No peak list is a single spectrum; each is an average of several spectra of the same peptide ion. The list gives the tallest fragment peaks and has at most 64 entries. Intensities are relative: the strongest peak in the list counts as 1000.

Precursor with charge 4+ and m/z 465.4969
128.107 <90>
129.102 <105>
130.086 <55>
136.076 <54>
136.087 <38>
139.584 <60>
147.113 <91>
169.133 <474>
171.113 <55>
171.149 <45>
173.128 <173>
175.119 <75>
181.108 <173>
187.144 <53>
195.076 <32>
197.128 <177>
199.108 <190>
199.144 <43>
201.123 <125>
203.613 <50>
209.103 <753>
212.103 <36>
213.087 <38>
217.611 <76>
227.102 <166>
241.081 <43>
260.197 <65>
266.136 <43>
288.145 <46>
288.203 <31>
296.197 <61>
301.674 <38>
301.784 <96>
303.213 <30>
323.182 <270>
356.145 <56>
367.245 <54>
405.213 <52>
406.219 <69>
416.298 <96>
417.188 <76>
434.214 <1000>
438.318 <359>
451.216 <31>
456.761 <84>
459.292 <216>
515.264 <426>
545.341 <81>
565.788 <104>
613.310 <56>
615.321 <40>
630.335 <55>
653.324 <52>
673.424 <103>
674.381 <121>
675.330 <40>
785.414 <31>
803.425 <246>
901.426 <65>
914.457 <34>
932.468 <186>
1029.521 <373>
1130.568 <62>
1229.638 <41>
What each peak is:
129.10 y1-H2O
130.09 y1-NH3
147.11 y1
169.13 int. PV-CO
171.11 int. TP-CO
171.15 int. VV-CO
173.13 int. VT-CO
181.11 a2
197.13 int. PV
199.11 int. TP
199.14 int. VV
201.12 int. VT
209.10 b2
217.61 b4(2+)
227.10 int. PE
266.14 b5(2+)
288.15 b3-H2O
296.20 int. PVV
303.21 y2
356.15 int. PEE
406.22 a4
416.30 y3
417.19 b4-NH3
434.21 b4
515.26 y8(2+)
545.34 y4
565.79 y9(2+)
613.31 b6-NH3
615.32 y10(2+)
630.34 b6
674.38 y5
785.41 y6-H2O
803.43 y6
914.46 y7-H2O
932.47 y7
1029.52 y8
1130.57 y9
1229.64 y10
Putative IDs:
1) HAPQPVVTPEEEELRK (0.99)
PTMs: none | Calculated monoisotopic mass: 1857.9585 Da | Bonds covered: 13 of 15

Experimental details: Sample source (organism): Escherichia coli. MS2 fragmentation method: HCD.